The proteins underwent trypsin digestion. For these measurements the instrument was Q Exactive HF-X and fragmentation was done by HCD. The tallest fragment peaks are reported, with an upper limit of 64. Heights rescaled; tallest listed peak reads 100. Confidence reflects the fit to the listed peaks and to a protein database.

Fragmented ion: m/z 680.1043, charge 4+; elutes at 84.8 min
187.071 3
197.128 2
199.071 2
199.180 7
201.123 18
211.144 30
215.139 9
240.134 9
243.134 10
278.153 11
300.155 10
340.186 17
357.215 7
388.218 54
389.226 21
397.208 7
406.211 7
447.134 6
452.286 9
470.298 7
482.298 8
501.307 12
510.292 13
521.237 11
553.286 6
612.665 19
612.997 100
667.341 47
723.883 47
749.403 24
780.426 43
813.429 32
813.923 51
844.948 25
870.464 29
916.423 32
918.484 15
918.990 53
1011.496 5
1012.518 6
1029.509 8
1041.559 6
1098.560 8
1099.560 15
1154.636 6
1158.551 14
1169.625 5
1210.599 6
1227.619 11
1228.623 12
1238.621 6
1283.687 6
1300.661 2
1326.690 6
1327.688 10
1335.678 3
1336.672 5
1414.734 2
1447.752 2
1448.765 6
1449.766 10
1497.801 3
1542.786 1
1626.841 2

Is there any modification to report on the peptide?
No, nothing to report.

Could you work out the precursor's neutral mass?
That works out to 2716.388 Da: (m/z − 1.00728) × 4.

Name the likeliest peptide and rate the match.
EKVISDEDLELLLDRSDLIDQMK
Match confidence: 99%
Not ruled out: none

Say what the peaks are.
667.341: y11 2+, 723.883: y12 2+, 780.426: y13 2+, 916.423: b8, 844.948: y14 2+, 749.403: b13 2+, 340.186: b3-NH3, 1158.551: b10, 521.237: y4, 278.153: y2, 452.286: b4-H2O, 240.134: b2-H2O, 1029.509: b9, 357.215: b3, 406.211: y3, 470.298: b4, 447.134: internal SDED, 553.286: y9 2+, 1011.496: b9-H2O, 1497.801: b13

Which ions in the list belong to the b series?
b3, b4, b8, b9, b10 and b13.

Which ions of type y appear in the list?
y2, y3, y4, y9, y11, y12, y13 and y14.

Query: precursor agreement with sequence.
The error is +1.5 ppm, given a calculated m/z of 680.1033.

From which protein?
Lymphocyte-specific helicase (Hells, Q60848), residues 772 to 794.